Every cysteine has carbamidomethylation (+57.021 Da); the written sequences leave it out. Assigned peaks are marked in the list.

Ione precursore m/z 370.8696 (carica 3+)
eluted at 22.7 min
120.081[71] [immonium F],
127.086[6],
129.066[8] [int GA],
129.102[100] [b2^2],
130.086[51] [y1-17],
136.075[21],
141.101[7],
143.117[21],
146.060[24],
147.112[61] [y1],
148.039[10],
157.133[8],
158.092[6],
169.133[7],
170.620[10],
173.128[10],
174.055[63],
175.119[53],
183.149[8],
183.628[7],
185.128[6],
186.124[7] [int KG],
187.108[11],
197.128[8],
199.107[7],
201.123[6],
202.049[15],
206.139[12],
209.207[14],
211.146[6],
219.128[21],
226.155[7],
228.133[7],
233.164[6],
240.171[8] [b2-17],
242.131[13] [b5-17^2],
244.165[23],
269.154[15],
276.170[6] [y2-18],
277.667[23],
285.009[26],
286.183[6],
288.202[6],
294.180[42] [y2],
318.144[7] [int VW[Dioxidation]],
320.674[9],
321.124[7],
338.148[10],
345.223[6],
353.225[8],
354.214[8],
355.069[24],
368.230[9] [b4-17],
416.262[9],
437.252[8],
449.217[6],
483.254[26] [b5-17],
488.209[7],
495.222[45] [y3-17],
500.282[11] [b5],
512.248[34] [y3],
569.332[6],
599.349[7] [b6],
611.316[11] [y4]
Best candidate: KKGADVW[Dioxidation]FK (confidence 90%)
Chemical formula: C52H79N13O14; Error: +0.0 ppm; Cleavages seen: 5 of 8; From protein: Protein S100-A8 (S100A8, P05109); Stretches of unproven order: G3-D5

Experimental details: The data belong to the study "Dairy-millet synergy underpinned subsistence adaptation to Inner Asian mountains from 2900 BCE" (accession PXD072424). The sample analysed here came from Homo sapiens. Palaeoproteomic analysis of archaeological human dental calculus from a long-used mountain cemetery, spanning about 3000 BCE to 1400 CE. It traces dairy consumption, including the milk species, over time alongside isotope evidence for millet consumption. Each run is calculus from one individual, with one individual injected twice. Digestion protease: trypsin. Note that the instrument was Q Exactive HF.